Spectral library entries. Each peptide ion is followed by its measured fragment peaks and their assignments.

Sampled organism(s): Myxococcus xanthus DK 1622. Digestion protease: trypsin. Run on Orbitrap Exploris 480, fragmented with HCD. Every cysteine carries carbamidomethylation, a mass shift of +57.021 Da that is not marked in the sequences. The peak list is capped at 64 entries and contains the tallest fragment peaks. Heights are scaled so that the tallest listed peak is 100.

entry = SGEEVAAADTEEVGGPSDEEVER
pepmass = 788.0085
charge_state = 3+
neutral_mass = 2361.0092
[259.094,6] [internal EE] [274.102,10] [b3] [304.163,6] [y2] [316.113,3] [internal GEE] [358.163,2] [internal EEV] [360.141,3] [internal TEE] [371.192,2] [internal EVAA] [385.134,4] [b4-H2O] [403.145,12] [b4] [403.229,5] [y3]
[457.193,3] [471.712,4] [y8-H2O(2+)] [474.216,2] [a5] [475.166,5] [internal DTEE] [480.716,43] [y8(2+)] [484.204,3] [b5-H2O] [499.287,4] [500.216,3] [y9-H2O(2+)] [502.214,11] [b5] [509.228,18] [y9(2+)]
[528.735,3] [y10-H2O(2+)] [529.229,5] [y10-NH3(2+)] [532.272,8] [y4] [537.736,9] [y10(2+)] [545.232,4] [546.210,4] [555.239,4] [b6-H2O] [573.250,12] [b6] [574.244,4] [587.272,7] [y11(2+)]
[604.252,3] [614.315,6] [617.244,5] [626.273,5] [b7-H2O] [644.289,13] [b7] [661.315,11] [y5] [670.277,3] [675.294,6] [688.278,7] [697.314,3] [b8-H2O]
[715.325,11] [b8] [716.313,7] [y13(2+)] [743.351,3] [760.381,8] [770.369,16] [776.339,12] [y6] [778.369,3] [830.350,6] [b9] [863.378,15] [y7] [913.383,4] [b10-H2O]
[931.396,5] [b10] [942.408,2] [y8-H2O] [960.425,38] [y8] [1017.448,29] [y9] [1042.432,4] [b11-H2O] [1056.460,4] [y10-H2O] [1057.445,2] [y10-NH3] [1060.437,8] [b11] [1074.469,100] [y10] [1171.474,6] [b12-H2O]
[1173.538,16] [y11] [1189.483,16] [b12] [1302.597,6] [1303.576,4]
Certainty: 0.99